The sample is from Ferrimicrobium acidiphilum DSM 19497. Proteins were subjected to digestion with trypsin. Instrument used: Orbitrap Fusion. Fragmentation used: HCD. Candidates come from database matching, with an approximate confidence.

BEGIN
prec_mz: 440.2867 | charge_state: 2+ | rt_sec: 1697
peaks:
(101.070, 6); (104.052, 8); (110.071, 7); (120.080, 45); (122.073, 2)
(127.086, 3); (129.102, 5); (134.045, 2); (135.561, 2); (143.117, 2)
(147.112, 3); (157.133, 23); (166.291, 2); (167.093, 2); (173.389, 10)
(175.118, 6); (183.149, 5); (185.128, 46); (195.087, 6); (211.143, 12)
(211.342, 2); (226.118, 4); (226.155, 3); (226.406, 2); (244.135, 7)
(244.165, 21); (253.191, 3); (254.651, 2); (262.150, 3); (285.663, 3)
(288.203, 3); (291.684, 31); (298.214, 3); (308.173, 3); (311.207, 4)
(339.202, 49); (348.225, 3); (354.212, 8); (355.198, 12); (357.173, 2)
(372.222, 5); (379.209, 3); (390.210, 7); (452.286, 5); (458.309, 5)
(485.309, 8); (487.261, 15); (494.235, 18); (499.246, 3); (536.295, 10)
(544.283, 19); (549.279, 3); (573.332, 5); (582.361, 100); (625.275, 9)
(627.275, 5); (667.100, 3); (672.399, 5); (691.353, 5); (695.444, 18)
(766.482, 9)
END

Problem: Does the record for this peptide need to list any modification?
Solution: Modifications to report: none.

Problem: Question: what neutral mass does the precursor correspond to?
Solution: 878.559 Da. Working: subtract the proton mass 1.00728 from the m/z, then multiply by 2.

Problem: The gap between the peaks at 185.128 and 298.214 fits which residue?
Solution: The interval measures 113.086 and matches leucine or isoleucine (L/I), residue mass 113.084.

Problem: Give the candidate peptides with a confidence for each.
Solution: LAIPLQPK
Est. probability: 0.99
Other possibilities: none close

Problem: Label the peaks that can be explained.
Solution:
101.070,imm(Q)
129.102,y1-H2O
147.112,y1
157.133,a2
183.149,int IP-CO
185.128,b2
211.143,int IP
226.118,int QP
226.155,y2-H2O
244.165,y2
291.684,y5++
298.214,b3
339.202,int PLQ
348.225,y6++
354.212,y3-H2O
355.198,y3-NH3
372.222,y3
452.286,int IPLQ
485.309,y4
582.361,y5
695.444,y6
766.482,y7
Likely interfering peptide: HGIADMFGPQSR, 3+, precursor 439.21. Ions: y1 175.118, b2 195.087, y2 262.150, b3 308.173, b4 379.209, y3 390.210, y4 487.261, b5 494.235, y5 544.283, b6 625.275, y6 691.353